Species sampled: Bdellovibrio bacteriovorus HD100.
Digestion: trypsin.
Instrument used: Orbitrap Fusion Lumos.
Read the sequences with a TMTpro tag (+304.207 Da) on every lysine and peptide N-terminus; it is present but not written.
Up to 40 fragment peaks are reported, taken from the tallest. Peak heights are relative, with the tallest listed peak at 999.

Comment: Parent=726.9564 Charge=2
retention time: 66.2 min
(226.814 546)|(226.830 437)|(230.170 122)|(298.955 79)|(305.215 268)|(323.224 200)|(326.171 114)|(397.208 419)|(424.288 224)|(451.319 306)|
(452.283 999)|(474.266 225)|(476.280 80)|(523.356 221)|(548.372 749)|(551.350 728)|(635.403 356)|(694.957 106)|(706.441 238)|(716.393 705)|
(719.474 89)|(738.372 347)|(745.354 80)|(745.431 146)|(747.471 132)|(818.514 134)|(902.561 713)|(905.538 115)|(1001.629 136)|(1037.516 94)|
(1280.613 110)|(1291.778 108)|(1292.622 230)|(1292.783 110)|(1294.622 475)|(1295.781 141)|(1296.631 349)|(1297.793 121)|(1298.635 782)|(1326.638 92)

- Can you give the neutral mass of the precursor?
  The m/z less the proton mass (1.00728), all multiplied by 2, is 1451.898 Da.

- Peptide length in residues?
  Length: 8 residues.

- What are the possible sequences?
  FVPVASPK - very high

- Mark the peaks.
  {"451.32": "y1+", "548.37": "y2+", "635.40": "y3+", "706.44": "y4+", "902.56": "y6+", "1001.63": "y7+", "452.28": "b1+", "551.35": "b2+", "747.47": "b4+", "818.51": "b5+", "905.54": "b6+", "424.29": "a1+", "523.36": "a2+", "719.47": "a4+", "305.22": "tag ion"}
Likely also present: GNFDLEGLER (2+, m/z 727.38): y4+ 474.27, b2+ 476.28, y6+ 716.39, b4+ 738.37, b7+ 1037.52